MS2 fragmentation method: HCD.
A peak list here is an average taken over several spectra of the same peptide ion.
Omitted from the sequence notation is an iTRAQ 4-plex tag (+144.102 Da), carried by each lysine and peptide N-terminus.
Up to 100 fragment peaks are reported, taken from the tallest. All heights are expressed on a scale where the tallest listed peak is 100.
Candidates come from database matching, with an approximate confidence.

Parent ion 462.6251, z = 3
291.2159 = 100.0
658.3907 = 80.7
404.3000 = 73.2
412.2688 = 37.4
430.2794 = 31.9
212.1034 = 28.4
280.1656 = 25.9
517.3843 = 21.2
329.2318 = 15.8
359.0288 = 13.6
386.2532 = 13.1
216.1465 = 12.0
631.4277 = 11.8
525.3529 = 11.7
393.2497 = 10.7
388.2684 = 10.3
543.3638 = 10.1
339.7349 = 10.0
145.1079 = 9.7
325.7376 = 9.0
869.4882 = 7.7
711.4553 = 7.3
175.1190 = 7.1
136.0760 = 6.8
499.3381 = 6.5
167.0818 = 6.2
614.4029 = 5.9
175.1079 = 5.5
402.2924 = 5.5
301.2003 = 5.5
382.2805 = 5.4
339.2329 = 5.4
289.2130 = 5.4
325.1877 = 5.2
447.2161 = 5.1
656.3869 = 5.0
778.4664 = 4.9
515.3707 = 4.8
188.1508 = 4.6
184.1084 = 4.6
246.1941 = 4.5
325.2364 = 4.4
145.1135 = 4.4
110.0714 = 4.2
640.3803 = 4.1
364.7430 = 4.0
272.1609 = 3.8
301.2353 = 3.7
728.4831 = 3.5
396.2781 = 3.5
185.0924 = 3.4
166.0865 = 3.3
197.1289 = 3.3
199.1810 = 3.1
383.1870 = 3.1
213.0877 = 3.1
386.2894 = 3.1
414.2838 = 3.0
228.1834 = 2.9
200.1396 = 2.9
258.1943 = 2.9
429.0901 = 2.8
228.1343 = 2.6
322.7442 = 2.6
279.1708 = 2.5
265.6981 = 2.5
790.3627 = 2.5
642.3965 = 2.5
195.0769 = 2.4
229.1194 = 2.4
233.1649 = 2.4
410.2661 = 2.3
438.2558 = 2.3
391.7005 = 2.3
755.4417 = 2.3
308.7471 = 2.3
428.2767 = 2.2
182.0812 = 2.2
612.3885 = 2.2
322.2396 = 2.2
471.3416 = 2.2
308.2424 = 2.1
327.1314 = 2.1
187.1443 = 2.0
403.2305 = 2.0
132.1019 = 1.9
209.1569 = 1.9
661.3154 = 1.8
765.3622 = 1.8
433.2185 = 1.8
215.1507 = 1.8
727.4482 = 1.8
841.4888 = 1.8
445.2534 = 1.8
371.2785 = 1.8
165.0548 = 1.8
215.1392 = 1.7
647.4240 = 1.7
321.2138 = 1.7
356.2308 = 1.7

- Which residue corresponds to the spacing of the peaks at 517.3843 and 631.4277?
  With a residue mass of 114.0429, asparagine (N) matches the gap of 114.0434.

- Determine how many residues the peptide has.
  10 residues long.

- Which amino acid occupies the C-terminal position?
  K, lysine.

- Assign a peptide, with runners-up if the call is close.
  ALTIDPNLLK
P(correct): 0.99

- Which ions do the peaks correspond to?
  145.1079: cleaved tag | 184.1084: internal PN-CO | 185.0924: internal DP-CO | 187.1443: internal LT-CO | 188.1508: a(1) | 197.1289: internal LT-H2O | 200.1396: internal NL-CO | 212.1034: internal PN | 213.0877: internal DP | 215.1392: internal LT | 216.1465: b(1) | 228.1343: internal NL | 229.1194: internal ID | 291.2159: y(1) | 301.2353: a(2) | 325.1877: internal PNL | 327.1314: internal DPN | 329.2318: b(2) | 356.2308: y(5)-NH3 2+ | 364.7430: y(5) 2+ | 386.2894: y(2)-H2O | 404.3000: y(2) | 412.2688: b(3)-H2O | 430.2794: b(3) | 515.3707: a(4) | 517.3843: y(3) | 525.3529: b(4)-H2O | 543.3638: b(4) | 614.4029: y(4)-NH3 | 631.4277: y(4) | 640.3803: b(5)-H2O | 658.3907: b(5) | 711.4553: y(5)-NH3 | 727.4482: a(6) | 728.4831: y(5) | 755.4417: b(6) | 841.4888: a(7) | 869.4882: b(7)